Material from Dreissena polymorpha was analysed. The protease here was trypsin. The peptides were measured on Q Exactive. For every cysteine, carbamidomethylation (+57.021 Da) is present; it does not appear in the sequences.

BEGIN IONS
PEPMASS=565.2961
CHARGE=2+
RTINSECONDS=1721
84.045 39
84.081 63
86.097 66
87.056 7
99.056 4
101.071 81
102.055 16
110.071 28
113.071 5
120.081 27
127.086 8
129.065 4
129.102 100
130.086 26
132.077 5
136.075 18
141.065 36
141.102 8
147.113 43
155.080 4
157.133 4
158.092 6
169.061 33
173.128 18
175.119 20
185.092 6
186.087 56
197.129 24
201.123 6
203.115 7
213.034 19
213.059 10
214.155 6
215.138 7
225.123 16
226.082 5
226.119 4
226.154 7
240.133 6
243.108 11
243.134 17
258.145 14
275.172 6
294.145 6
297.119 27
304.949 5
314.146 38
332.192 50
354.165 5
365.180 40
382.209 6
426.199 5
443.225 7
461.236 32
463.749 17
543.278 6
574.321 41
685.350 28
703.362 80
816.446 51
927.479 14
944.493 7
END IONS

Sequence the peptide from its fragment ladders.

Precursor at m/z 565.2961 and 2+, hence neutral mass 1128.578 Da.

The y series is read from the C-terminus and starts from water plus a proton (19.018):
y1 147.113: +128.095 = K
y2 275.172: +128.059 = Q
y3 332.192: +57.020 = G
y4 461.236: +129.044 = E
y5 574.321: +113.085 = L/I
y6 703.362: +129.041 = E
y7 816.446: +113.084 = L/I
Step from the last y ion to MH+: 313.14 = a stretch of undetermined residues

The b series is read from the N-terminus and starts from a proton (1.007):
b2 186.087: +185.080 = a gap that may be A + N, or G + Q (this step gives no order)
b3 314.146: +128.059 = Q

Combined: <185.080>QLELEGQK. These steps give only the mass of each gap. Mass does not tell L from I, so L stands for either.

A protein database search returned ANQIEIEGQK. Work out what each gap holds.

AN accounts for the 185.080 gap (calc. 185.080).
Total: 1128.578 Da calculated, 1128.578 Da from the precursor.

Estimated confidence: firm, 99%
Peaks accounted for: immonium E-H2O = 84.045, immonium K-NH3 = 84.081, immonium L/I = 86.097, immonium N = 87.056, immonium Q = 101.071, immonium E = 102.055, y(1)-H2O = 129.102, y(1)-NH3 = 130.086, y(1) = 147.113, a(2) = 158.092, b(2)-NH3 = 169.061, b(2) = 186.087, internal IE-CO = 215.138, internal IE-H2O = 225.123, internal NQ = 243.108, internal IE = 243.134, y(2)-NH3 = 258.145, y(2) = 275.172, b(3)-NH3 = 297.119, b(3) = 314.146, y(3) = 332.192, y(4)-H2O = 443.225, y(4) = 461.236, y(8)-H2O++ = 463.749, y(5) = 574.321, y(6)-H2O = 685.350, y(6) = 703.362, y(7) = 816.446, y(8)-NH3 = 927.479